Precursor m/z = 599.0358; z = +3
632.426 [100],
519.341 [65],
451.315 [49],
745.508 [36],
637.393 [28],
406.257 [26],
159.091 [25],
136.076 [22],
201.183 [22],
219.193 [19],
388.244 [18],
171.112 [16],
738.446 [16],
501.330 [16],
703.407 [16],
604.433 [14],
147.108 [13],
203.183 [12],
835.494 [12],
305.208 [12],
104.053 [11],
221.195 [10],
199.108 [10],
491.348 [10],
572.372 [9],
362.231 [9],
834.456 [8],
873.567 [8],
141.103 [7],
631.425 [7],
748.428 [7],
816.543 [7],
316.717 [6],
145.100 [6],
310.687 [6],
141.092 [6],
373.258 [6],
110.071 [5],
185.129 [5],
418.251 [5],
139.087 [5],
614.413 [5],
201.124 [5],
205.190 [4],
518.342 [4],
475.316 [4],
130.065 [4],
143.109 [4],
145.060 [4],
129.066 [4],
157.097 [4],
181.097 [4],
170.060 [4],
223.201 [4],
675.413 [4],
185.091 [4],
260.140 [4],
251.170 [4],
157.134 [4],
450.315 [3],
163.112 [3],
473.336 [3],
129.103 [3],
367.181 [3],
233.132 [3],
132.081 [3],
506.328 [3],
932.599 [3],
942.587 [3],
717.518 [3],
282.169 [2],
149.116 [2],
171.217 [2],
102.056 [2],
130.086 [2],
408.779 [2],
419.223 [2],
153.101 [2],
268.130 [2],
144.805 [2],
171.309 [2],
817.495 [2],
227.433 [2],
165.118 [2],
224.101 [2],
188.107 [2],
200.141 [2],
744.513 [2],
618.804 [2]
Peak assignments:
* 129.066 = int. AG
* 145.060 = int. GS
* 157.097 = int. SP-CO
* 157.134 = int. LA-CO
* 159.091 = W immonium
* 171.112 = int. PT-CO
* 181.097 = int. PT-H2O
* 185.091 = int. SP
* 185.129 = int. LA
* 199.108 = int. PT
* 305.208 = intact tag
* 310.687 = y2-NH3++
* 406.257 = b1
* 418.251 = y4++
* 451.315 = y1
* 491.348 = a2
* 501.330 = b2-H2O
* 519.341 = b2
* 604.433 = a3
* 614.413 = b3-H2O
* 632.426 = b3
* 637.393 = y2
* 717.518 = a4
* 738.446 = y3
* 745.508 = b4
* 816.543 = b5
* 835.494 = y4
* 873.567 = b6
* 942.587 = b7-H2O
Best candidate: [+304.2054]-TLLLAGSPTWK[+304.2054]
How sure: 0.99
Also possible: nothing close
Modifications: an iTRAQ 8-plex tag on the N-terminus and an iTRAQ 8-plex tag on K11
Calculated mass: 1794.0865 Da
Error: -0.5 ppm
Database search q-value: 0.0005
Observed mass: 1794.086 Da
Residues the ladder does not order: none

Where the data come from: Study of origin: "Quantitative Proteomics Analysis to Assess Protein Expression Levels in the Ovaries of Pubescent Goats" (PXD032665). Organism: Capra hircus. Protease for the digest: trypsin. Note that the instrument was Q Exactive HF.